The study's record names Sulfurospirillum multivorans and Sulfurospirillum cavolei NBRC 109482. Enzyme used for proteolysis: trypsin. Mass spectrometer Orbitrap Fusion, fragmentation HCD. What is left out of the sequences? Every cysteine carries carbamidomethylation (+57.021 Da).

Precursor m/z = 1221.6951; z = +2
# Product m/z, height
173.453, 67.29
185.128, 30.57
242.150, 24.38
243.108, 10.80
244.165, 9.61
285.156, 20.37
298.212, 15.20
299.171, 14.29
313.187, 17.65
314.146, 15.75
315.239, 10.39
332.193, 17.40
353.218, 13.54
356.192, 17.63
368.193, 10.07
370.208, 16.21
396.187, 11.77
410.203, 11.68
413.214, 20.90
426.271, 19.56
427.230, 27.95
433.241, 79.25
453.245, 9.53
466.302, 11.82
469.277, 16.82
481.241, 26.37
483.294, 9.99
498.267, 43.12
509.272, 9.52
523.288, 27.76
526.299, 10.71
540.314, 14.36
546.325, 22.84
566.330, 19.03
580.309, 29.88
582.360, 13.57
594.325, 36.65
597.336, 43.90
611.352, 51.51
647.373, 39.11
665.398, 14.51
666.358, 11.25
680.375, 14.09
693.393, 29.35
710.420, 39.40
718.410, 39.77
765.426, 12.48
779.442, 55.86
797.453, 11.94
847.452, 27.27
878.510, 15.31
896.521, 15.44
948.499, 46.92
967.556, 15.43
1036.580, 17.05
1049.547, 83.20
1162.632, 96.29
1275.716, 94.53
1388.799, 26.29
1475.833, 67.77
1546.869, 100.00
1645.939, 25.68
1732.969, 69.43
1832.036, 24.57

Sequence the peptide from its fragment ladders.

With m/z 1221.6951 and charge 2+, the precursor has a neutral mass of 2441.376 Da.

y series from the C-terminal end, starting value H2O + H+ (19.018):
y? 332.193: +313.175 = an unresolved gap
y? 433.241: +101.048 = T
y? 546.325: +113.084 = L/I
y? 647.373: +101.048 = T
y? 718.410: +71.037 = A
y? 847.452: +129.042 = E
y? 948.499: +101.047 = T
y? 1049.547: +101.048 = T
y? 1162.632: +113.085 = L/I
y? 1275.716: +113.084 = L/I
y? 1388.799: +113.083 = L/I
y? 1475.833: +87.034 = S
y? 1546.869: +71.036 = A
y? 1645.939: +99.070 = V
y? 1732.969: +87.030 = S
y? 1832.036: +99.067 = V
Mass difference, last y ion to MH+: 610.35 = an unresolved gap

b ions read from the N-terminal end; the starting point is a proton (1.007):
b2 185.128: +184.121 = a gap (could be A + L/I, in either order)
b3 298.212: +113.084 = L/I
b4 426.271: +128.059 = Q
b5 540.314: +114.043 = N
b6 611.352: +71.038 = A
b7 710.420: +99.068 = V
b8 797.453: +87.033 = S
b9 896.521: +99.068 = V
b10 967.556: +71.035 = A

Together the steps give [184.121 Da]LQNAVSVASLLLTTEATLT[313.175 Da], with each open stretch written as its mass. I and L are not distinguished.

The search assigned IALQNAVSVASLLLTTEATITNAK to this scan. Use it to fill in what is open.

184.121: IA, 184.121 by calculation
313.175: NAK, 313.175 by calculation
The peptide's calculated mass is 2441.374 Da.

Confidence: 99%
Marked peaks: 185.128 is b2; 242.150 is int. LQ; 243.108 is int. QN; 285.156 is int. NAV; 298.212 is b3; 313.187 is int. ALQ; 314.146 is int. QNA; 332.193 is y3; 356.192 is int. LQN; 413.214 is int. QNAV; 426.271 is b4; 427.230 is int. ALQN; 433.241 is y4; 523.288 is b5-NH3; 540.314 is b5; 546.325 is y5; 594.325 is b6-NH3; 611.352 is b6; 647.373 is y6; 693.393 is b7-NH3; 710.420 is b7; 718.410 is y7; 765.426 is y15-NH3++; 779.442 is b8-H2O; 797.453 is b8; 847.452 is y8; 878.510 is b9-H2O; 896.521 is b9; 948.499 is y9; 967.556 is b10; 1036.580 is b11-H2O; 1049.547 is y10; 1162.632 is y11; 1275.716 is y12; 1388.799 is y13; 1475.833 is y14; 1546.869 is y15; 1645.939 is y16; 1732.969 is y17; 1832.036 is y18